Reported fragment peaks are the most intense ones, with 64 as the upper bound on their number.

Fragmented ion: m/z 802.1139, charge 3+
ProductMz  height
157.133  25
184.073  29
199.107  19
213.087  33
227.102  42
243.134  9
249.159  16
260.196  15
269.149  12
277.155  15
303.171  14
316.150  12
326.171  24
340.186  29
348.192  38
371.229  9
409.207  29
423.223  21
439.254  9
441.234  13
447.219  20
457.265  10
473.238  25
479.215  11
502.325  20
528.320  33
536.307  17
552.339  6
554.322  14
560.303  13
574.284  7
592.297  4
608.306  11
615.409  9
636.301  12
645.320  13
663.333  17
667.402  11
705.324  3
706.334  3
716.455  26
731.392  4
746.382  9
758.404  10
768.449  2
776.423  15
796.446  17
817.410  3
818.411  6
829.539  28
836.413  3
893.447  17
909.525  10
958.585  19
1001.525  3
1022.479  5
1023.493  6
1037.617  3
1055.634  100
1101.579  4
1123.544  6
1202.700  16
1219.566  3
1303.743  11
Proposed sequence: ALYLSDLPDLTFPEITILEIK (firm, 99%)
Modified residues: none; Calculated mass: 2403.3189 Da; Precursor error: +0.4 ppm; Matched intensity: 70%; Cleavages seen: 12 of 20; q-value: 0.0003; Species: Salmo salar; Precursor neutral mass: 2403.320 Da; Order taken from the database: A1-Y3, L4-D6, P8-L10, L18-E19, I20-K21
Peaks accounted for: 157.133 [a2], 199.107 [internal PE-CO], 213.087 [internal PD], 227.102 [internal PE], 243.134 [internal EI], 249.159 [internal LY-CO], 260.196 [y2], 277.155 [internal LY], 316.150 [internal LSD], 326.171 [internal DLP], 340.186 [internal PEI], 348.192 [b3], 371.229 [y3-H2O], 439.254 [internal LPDL], 441.234 [internal PEIT], 457.265 [internal EITI], 479.215 [internal YLSD], 502.325 [y4], 528.320 [y9++], 554.322 [internal PEITI], 574.284 [internal PDLTF], 615.409 [y5], 645.320 [b6-H2O], 663.333 [b6], 667.402 [internal PEITIL], 716.455 [y6], 758.404 [b7-H2O], 776.423 [b7], 796.446 [precursor-NH3+++], 829.539 [y7], 958.585 [y8], 1037.617 [y9-H2O], 1055.634 [y9], 1101.579 [b10], 1202.700 [y10], 1303.743 [y11]

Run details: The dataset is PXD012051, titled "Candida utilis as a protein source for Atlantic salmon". The biological source of the sample is Salmo salar. Recorded for this sample: material: blood plasma. Digestion was done with trypsin. MS/MS acquired on Q Exactive.